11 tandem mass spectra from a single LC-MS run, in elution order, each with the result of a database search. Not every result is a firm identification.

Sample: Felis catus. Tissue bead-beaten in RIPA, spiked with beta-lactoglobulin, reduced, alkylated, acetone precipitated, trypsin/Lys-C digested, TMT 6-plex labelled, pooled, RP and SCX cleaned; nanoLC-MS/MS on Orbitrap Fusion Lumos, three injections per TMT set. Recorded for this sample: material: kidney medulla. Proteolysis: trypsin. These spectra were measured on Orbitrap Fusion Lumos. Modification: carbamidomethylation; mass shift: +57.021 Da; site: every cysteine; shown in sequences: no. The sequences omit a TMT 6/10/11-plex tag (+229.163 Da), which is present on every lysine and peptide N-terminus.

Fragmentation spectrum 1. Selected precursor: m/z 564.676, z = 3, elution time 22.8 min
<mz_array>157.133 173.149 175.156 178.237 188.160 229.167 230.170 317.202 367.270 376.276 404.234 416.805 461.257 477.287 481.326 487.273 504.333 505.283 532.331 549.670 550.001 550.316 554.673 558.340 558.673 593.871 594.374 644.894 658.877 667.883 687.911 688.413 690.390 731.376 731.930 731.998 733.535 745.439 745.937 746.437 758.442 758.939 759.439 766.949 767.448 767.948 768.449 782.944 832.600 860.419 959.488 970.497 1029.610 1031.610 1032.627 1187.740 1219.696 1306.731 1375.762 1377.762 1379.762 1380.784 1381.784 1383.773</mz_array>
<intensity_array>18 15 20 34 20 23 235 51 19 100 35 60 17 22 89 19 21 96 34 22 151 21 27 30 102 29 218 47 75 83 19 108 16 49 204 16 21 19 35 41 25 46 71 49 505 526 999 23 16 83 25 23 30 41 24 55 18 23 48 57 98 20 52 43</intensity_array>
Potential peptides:
1. SSTPEEVKK	almost certain, 99%
Modifications: only the fixed ones
Observed mass: 1691.006 Da
Peak labels:
230.170  intact tag
317.202  b1
367.270  y2++
376.276  y1
404.234  b2
416.805  y3++
477.287  a3
481.326  y4++
487.273  b3-H2O
505.283  b3
558.673  parent-H2O+++
594.374  y6++
644.894  y7++
658.877  b8++
688.413  y8++
731.376  b5
733.535  y2
832.600  y3
860.419  b6
959.488  b7
1187.740  y6

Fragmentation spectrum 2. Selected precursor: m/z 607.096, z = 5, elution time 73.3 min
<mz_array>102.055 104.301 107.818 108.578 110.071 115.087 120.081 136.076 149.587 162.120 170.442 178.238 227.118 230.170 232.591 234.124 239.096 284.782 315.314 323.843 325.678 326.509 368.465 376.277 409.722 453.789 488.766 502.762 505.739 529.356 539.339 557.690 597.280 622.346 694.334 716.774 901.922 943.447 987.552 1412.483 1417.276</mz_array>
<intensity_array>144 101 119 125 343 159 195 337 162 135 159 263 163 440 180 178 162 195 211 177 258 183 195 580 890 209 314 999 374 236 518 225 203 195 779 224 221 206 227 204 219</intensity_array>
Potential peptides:
1. EGPHPAWPQPITTSHYGHDPSGMFR	highly likely, 90%
Modifications: only the fixed ones
Protein match: Tensin 1 (TNS1, A0ABI7Y9K7)
Protein positions: 740-764
Observed mass: 3030.444 Da
Peak labels:
102.055  immonium E
110.071  immonium H
120.081  immonium F
136.076  immonium Y
227.118  y3++
230.170  intact tag
325.678  b4++
409.722  b6++
502.762  b7++
597.280  y5
694.334  y6
901.922  y16++

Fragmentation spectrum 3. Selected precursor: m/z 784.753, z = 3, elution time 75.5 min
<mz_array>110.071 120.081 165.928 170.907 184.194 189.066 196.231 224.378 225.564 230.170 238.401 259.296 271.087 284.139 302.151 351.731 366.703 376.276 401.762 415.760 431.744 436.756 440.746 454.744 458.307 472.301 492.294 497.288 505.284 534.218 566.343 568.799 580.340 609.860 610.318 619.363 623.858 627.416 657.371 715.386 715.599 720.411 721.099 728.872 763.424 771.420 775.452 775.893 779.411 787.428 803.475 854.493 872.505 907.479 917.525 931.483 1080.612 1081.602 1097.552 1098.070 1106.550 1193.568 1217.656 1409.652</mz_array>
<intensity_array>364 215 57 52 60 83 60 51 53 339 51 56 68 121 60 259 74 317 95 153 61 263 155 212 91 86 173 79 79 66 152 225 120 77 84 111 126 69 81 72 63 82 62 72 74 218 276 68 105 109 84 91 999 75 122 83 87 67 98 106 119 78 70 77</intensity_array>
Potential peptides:
1. KDQLSESPTEATDIGFR	highly likely, 90%
Modifications: only the fixed ones
Protein match: protein-tyrosine-phosphatase (PTPN12, A0ABI7YBH7)
Protein positions: 749-765
Observed mass: 2351.237 Da
Peak labels:
120.081  immonium F
230.170  intact tag
351.731  b2++
415.760  b3++
472.301  b4++
492.294  y4
580.340  b6++
623.858  b7++
779.411  y7
787.428  b10++
1106.550  y10
1409.652  y13

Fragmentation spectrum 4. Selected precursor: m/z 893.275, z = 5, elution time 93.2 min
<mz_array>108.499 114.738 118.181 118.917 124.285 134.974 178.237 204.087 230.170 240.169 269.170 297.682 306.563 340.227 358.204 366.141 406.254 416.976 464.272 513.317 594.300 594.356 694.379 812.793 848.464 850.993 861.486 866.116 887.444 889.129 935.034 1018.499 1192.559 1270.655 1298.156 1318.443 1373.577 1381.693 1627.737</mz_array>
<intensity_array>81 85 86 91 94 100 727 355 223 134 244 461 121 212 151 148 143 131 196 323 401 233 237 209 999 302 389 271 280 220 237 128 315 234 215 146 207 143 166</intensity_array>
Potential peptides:
1. LGHGLLSGEYSKPAPESGDGEQVPEQKEVQDGIAPR	about even, 60%
Observed mass: 4461.339 Da
Peak labels:
230.170  intact tag
269.170  b3++
297.682  b4++
513.317  y5
594.356  b4
848.464  y13++
850.993  b12++
935.034  b14++
1270.655  b21++
1381.693  y24++

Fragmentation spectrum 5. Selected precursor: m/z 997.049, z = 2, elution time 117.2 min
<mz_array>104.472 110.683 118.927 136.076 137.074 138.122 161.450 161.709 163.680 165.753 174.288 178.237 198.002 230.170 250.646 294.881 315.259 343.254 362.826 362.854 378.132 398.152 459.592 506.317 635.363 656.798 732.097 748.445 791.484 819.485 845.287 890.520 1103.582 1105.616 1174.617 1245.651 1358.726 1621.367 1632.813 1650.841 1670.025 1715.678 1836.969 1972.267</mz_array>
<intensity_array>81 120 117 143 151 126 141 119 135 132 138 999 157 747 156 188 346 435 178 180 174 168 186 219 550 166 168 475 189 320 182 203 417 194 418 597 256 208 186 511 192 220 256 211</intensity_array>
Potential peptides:
1. IYELAAGGTAVGTGLNTR	highly likely, 90%
Modifications: only the fixed ones
Protein match: Fumarate hydratase, mitochondrial (FH, A0ABI7WHS5)
Protein positions: 291-308
Observed mass: 1992.083 Da
Peak labels:
136.076  immonium Y
230.170  intact tag
315.259  a1
343.254  b1
506.317  b2
635.363  b3
748.445  b4
791.484  a5
819.485  b5
890.520  b6
1103.582  y12
1105.616  b9
1174.617  y13
1245.651  y14
1358.726  y15
1632.813  y17-H2O
1650.841  y17

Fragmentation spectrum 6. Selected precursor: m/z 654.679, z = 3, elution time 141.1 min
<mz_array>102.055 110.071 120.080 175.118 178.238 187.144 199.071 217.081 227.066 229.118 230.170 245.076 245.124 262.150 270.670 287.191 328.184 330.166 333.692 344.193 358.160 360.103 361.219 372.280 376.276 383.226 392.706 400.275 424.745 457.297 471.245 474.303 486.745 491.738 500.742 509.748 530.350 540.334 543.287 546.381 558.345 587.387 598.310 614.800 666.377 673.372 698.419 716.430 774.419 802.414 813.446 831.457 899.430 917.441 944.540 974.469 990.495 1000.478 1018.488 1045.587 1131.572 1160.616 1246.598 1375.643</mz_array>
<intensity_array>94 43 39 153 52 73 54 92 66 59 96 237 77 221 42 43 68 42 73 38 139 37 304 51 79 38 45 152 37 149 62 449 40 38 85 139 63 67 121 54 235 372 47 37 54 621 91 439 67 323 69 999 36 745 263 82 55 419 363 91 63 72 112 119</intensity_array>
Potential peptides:
1. GLGTDEDTLDEILVSR	almost certain, 99%
Modifications: only the fixed ones
Observed mass: 1961.015 Da
Peak labels:
102.055  immonium E
175.118  y1
199.071  TD-H2O internal
217.081  TD internal
227.066  DE-H2O internal
229.118  LD internal
230.170  intact tag
245.076  DE internal
245.124  y2-NH3
262.150  y2
287.191  b1
330.166  DTL internal
344.193  y3-NH3
358.160  LDE internal
360.103  DED internal
361.219  y3
372.280  a2
400.275  b2
457.297  b3
471.245  LDEI internal
474.303  y4
530.350  a4
540.334  b4-H2O
558.345  b4
587.387  y5
673.372  b5
698.419  y6-H2O
716.430  y6
774.419  a6
802.414  b6
813.446  y7-H2O
831.457  y7
899.430  b7-H2O
917.441  b7
944.540  y8
990.495  a8
1000.478  b8-H2O
1018.488  b8
1045.587  y9
1131.572  b9
1160.616  y10
1246.598  b10
1375.643  b11

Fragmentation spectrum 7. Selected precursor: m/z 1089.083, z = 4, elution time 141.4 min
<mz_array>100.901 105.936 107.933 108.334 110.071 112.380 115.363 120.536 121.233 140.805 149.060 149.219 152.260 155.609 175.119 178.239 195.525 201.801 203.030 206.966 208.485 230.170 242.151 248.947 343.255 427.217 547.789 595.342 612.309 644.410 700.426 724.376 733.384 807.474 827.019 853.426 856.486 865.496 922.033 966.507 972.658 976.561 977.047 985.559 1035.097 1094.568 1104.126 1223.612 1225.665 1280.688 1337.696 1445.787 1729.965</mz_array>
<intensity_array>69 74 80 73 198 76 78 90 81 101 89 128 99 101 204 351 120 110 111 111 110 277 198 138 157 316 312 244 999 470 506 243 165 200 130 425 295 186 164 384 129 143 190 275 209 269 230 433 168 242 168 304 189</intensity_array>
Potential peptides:
1. LHDEEIQELQAQIQDQHVQIDVDVSKPDLTAALR	highly likely, 90%
Modifications: only the fixed ones
Protein match: Vimentin (VIM, A0ABI7YXG4)
Protein positions: 237-270
Observed mass: 4352.303 Da
Peak labels:
110.071  immonium H
175.119  y1
230.170  intact tag
242.151  IQ internal
343.255  b1
427.217  b5++
547.789  b7++
595.342  b3
612.309  b8++
644.410  y6
700.426  y11++
724.376  b4
807.474  y13++
853.426  b5
856.486  y8
966.507  b6
976.561  y16-H2O++
977.047  y16-NH3++
985.559  y16++
1035.097  y17++
1094.568  b7
1223.612  b8
1280.688  y21-NH3++
1337.696  y33+++

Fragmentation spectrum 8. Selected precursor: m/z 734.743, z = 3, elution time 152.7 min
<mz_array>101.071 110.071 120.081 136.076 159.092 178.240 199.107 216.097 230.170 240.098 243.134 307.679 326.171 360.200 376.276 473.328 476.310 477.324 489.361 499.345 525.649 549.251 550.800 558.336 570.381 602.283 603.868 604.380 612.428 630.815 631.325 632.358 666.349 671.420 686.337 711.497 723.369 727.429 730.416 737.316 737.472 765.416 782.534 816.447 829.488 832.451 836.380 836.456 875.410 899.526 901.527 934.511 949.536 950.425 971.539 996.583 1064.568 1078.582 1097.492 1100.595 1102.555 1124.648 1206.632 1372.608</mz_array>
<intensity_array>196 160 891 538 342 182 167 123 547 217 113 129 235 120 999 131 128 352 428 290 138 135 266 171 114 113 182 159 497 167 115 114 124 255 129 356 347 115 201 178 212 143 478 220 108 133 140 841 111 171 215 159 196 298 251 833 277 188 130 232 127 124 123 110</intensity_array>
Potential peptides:
1. FVSCLLEQPEVLVVGAGR	almost certain, 99%
Modifications: only the fixed ones
Protein match: Rab3 GTPase-activating protein catalytic subunit (RAB3GAP1, A0ABI7YCG6)
Protein positions: 917-934
Observed mass: 2201.207 Da
Peak labels:
101.071  immonium Q
120.081  immonium F
230.170  intact tag
326.171  PEV internal
360.200  y4
476.310  b2
558.336  y6
671.420  y7
723.369  b4
836.456  b5
899.526  y9
949.536  b6
996.583  y10
1078.582  b7
1124.648  y11
1206.632  b8
Probably co-isolated: GLVLVAFSQYLQQCPFEDHVK, charge 4, m/z 734.90; its peaks: y1 376.276, b3 499.345, b4 612.428, b5 711.497, y4 727.429, b6 782.534, y7 1100.595

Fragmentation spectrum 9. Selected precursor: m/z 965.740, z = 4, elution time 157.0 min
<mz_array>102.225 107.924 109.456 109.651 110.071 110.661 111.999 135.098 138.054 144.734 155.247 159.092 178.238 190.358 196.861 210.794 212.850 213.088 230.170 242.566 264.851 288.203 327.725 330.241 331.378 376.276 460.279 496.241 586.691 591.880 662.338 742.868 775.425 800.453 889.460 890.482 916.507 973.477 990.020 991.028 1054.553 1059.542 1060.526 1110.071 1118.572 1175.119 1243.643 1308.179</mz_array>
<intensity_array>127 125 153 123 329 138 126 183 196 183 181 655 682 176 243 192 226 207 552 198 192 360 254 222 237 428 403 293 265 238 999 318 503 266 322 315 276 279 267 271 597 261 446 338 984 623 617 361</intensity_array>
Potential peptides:
1. MVSDINNGWQHLEQAEKGYEEWLLNEIR	highly likely, 90%
Modifications: only the fixed ones
Protein match: Actinin alpha 4 (ACTN4, A0ABI8AA22)
Protein positions: 492-519
Observed mass: 3858.931 Da
Peak labels:
110.071  immonium H
159.092  immonium W
230.170  intact tag
288.203  y2
460.279  b2
662.338  b4
775.425  b5
889.460  b6
990.020  y14++
1054.553  y8-H2O
1060.526  b8
1110.071  y16-NH3++
1118.572  y16++
1175.119  y17++
1243.643  y18++

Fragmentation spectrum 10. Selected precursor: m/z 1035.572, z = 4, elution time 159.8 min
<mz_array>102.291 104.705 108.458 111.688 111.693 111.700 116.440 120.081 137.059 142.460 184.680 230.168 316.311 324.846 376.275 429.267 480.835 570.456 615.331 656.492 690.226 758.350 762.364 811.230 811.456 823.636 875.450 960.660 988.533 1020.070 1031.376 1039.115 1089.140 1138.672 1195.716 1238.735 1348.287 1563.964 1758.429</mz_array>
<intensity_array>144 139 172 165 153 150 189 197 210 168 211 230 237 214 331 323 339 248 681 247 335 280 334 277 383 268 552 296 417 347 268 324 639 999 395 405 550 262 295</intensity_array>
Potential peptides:
1. QAADM[Oxidation]ILLDDNFASIVTGVEEGRLIFDNLKK	highly likely, 90%
Modifications: oxidation on M5
Observed mass: 4138.259 Da
Peak labels:
120.081  immonium F
230.168  intact tag
376.275  y1
429.267  b2
480.835  y4++
615.331  b4
762.364  b5
811.456  b6-CH4SO
875.450  b6
960.660  y4
988.533  b7
1089.140  y15++
1138.672  y16++
1238.735  y18++

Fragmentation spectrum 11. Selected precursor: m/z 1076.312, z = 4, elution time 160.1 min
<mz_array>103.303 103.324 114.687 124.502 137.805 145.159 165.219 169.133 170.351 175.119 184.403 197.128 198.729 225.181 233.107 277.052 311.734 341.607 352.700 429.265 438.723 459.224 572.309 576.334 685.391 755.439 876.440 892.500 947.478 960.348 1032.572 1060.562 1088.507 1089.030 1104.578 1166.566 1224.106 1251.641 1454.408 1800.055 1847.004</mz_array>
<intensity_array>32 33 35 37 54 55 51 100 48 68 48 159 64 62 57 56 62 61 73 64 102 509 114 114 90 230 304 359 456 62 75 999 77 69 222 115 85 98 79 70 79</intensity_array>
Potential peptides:
1. QAFQGDAIPVFDLLILGVGPDGHTCSLFPDHPLLQER	highly likely, 90%
Modifications: only the fixed ones
Protein match: 6-phosphogluconolactonase (PGLS, A0ABI8AAT1)
Protein positions: 133-169
Observed mass: 4301.219 Da
Peak labels:
169.133  PV-CO internal
175.119  y1
197.128  PV internal
429.265  b2
459.224  PVFD internal
572.309  PVFDL internal
576.334  b3
685.391  PVFDLL internal
755.439  y6
876.440  b6
892.500  y7
947.478  b7
1032.572  a8
1060.562  b8
1088.507  y19++
1104.578  y9
1166.566  y21++
1251.641  y10